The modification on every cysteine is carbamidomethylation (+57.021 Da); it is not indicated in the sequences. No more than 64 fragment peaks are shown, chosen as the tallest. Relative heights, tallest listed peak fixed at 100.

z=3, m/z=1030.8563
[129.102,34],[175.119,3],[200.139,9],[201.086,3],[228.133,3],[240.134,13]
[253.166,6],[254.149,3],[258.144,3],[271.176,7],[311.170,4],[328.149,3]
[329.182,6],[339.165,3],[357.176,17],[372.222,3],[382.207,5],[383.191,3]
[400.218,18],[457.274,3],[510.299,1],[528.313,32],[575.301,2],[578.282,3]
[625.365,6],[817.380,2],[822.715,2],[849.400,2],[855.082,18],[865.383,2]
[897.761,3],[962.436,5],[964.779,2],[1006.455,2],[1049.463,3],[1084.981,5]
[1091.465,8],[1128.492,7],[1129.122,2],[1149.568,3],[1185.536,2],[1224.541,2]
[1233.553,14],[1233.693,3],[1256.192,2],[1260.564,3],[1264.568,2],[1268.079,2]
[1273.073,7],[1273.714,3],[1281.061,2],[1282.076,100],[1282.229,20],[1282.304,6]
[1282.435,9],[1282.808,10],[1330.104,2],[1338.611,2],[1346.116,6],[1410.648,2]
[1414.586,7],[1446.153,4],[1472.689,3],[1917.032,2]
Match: AKAEKPPLSASSPQQRPPEPETGESAGTSR
Confidence in the match: about even, 60%
Measured neutral mass: 3089.547 Da
Assignments:
y1+	175.119
b2+	200.139
b3-H2O+	253.166
b3-NH3+	254.149
b3+	271.176
KAE-H2O internal	311.170
PET internal	328.149
KAE internal	329.182
a4+	372.222
b4-H2O+	382.207
b4-NH3+	383.191
b4+	400.218
KAEK internal	457.274
b5-H2O+	510.299
b5+	528.313
b6+	625.365

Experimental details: The biological source of the sample is Homo sapiens. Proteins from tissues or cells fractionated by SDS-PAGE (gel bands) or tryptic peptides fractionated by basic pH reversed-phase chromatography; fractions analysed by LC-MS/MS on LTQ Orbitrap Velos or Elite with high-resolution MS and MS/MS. Conditions of this sample: clinical group: histologically normal; time: adult; material: CD8+ T cells; extract: basic reversed-phase peptide fractionation; method: basic reversed-phase fractionation, LTQ Orbitrap Elite; fraction: 19. Peptides were produced with trypsin as the protease. Fragmentation was done with HCD.